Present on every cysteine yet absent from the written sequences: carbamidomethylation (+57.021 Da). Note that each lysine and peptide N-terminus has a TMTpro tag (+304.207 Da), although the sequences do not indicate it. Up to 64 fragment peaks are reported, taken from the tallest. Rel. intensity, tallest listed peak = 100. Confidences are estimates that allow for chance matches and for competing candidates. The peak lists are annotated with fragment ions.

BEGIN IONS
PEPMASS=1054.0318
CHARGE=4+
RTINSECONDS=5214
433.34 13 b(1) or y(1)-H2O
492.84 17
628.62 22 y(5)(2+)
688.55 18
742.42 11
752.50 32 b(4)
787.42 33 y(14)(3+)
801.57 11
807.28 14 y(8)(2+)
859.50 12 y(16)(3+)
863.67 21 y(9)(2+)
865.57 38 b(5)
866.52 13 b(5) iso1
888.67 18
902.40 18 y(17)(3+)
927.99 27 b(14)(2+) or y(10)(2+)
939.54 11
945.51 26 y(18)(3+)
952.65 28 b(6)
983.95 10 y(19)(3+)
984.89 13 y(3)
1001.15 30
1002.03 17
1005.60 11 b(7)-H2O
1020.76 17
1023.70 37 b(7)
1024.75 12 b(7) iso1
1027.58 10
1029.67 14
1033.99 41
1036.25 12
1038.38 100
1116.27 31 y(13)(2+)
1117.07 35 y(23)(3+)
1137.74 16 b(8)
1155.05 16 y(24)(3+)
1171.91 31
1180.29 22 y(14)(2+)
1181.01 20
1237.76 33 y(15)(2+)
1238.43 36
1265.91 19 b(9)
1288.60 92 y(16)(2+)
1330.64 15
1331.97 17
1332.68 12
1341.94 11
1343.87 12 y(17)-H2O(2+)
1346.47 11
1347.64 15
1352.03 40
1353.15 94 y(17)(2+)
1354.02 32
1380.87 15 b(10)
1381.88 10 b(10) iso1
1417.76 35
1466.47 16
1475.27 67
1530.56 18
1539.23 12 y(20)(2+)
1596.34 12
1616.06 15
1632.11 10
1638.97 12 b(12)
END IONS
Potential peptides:
1) QGM(+15.99)DLSANQDEETDQETFQLEIDRDTKK (high)
Error: +0.7 ppm | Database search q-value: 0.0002 | Taxon: Homo sapiens | Neutral mass: 4212.098 Da | Residues whose order the peaks leave open: Q1-D4, E16-Q19, E21-D23, R24-D25, T26-K28

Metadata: Source organism: Homo sapiens. HEK293T lysate mixed with EGTA, CaCl2, MgCl2 or both, heated 42-62 °C, soluble fraction collected; reduced, alkylated, SP3 cleanup, LysC/trypsin digestion, TMTpro labelling, fractionation; Orbitrap Eclipse LC-MS/MS. Conditions of this sample: strain: HEK293T; material: cell lysate, soluble fraction after heating; treatment: thermal gradient 42-62 °C (PISA). Digestion of the proteins employed trypsin. Instrument and fragmentation method: Orbitrap Eclipse, CID. Fragment m/z values are accurate only to about 0.5.